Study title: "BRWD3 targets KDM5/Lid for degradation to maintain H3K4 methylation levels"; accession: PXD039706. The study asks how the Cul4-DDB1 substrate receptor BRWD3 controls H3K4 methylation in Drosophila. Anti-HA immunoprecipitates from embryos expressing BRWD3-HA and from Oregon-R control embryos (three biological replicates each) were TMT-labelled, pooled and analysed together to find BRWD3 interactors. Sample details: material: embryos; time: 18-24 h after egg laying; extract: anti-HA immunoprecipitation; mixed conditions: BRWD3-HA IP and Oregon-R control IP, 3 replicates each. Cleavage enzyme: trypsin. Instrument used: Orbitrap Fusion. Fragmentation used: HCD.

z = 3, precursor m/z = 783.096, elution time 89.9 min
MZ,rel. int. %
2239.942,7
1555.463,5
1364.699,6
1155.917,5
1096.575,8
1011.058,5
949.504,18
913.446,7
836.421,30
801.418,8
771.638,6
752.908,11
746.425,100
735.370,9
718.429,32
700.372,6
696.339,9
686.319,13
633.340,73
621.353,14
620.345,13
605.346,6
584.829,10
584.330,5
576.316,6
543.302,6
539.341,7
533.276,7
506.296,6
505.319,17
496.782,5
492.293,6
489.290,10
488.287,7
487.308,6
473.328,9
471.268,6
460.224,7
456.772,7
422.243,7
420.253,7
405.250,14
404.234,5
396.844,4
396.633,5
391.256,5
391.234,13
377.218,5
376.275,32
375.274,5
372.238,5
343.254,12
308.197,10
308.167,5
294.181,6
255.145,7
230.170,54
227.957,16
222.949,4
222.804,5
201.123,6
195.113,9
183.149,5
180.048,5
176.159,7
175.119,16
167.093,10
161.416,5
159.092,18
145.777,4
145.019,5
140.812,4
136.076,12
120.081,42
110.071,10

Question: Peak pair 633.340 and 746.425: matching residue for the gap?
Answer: The separation is 113.085, consistent with leucine or isoleucine (L/I) at residue mass 113.084.

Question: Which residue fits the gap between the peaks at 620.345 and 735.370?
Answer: A difference of 115.025 is observed; it matches aspartate (D), residue mass 115.027.

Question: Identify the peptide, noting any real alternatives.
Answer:
1. [TMT6plex]-SSATGLPPPLTFLTDDEK[TMT6plex], firm, 99%

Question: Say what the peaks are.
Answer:
120.081	imm F
195.113	internal-PP
230.170	intact tag
308.197	internal-LPP
376.275	y1
404.234	b2
405.250	internal-LPPP
487.308	y2-H2O
488.287	y2-NH3
505.319	y2
506.296	internal-PPPLT
576.316	b4
605.346	a5
620.345	y3
633.340	b5
718.429	a6
735.370	y4
746.425	b6
752.908	y11²⁺
836.421	y5
949.504	y6
1096.575	y7

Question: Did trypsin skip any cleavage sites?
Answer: Count: 0.

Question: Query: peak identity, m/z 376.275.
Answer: That peak, m/z 376.275, is y1: the last residue (K), charge 1+.

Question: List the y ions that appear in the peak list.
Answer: y1, y2, y3, y4, y5, y6, y7 and y11.